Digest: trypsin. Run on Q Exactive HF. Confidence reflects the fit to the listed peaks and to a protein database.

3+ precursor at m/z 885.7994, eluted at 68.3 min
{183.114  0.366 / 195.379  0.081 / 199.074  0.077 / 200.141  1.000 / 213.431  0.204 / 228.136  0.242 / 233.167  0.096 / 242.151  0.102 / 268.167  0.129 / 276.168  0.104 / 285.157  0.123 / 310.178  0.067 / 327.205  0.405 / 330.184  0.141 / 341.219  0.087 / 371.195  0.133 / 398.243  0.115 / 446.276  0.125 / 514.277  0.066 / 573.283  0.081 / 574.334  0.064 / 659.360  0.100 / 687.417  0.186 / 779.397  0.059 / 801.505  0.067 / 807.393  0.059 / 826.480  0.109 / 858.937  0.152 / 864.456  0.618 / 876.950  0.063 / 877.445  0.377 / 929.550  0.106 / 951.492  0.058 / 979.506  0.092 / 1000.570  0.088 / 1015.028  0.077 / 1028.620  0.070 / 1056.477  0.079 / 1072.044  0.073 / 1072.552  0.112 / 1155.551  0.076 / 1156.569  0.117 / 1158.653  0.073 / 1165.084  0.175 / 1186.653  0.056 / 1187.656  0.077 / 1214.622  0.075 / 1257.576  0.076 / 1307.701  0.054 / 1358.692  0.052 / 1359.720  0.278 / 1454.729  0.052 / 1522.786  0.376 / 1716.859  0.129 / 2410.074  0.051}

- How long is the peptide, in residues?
  It has 23 residues.

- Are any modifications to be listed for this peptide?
  Yes, it has carbamidomethylation on H10.

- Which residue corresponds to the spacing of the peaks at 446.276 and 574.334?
  The difference is 128.058, which corresponds to glutamine (Q), residue mass 128.059.

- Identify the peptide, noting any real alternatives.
  NLVWNAGALH[Carbamidomethyl]YSDEVEIIQGLTR
Confidence: high, 90%

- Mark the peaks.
  200.141 → a(2)
327.205 → b(3)
1522.786 → y(13)
1359.720 → y(12)
228.136 → b(2)
687.417 → y(6)
1165.084 → y(20)^2
858.937 → y(14)^2
1716.859 → y(14)
446.276 → y(4)
1156.569 → y(20)-NH3^2
1072.552 → y(19)^2 iso1
929.550 → y(8)
276.168 → y(2)
242.151 → internal-IQ
979.506 → y(17)^2
1015.028 → y(18)^2
1214.622 → y(21)^2
1072.044 → y(19)^2
1028.620 → y(9)
310.178 → b(3)-NH3
574.334 → y(5)

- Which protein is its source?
  Collagen alpha-1(VI) chain (COL6A1, P12109), residues 83 to 105.

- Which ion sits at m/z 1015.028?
  m/z 1015.028 represents y(18)^2, namely the last 18 residues (AGALHYSDEVEIIQGLTR), charge 2+.

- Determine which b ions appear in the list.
  b2 and b3.

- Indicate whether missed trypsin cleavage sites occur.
  Zero missed sites.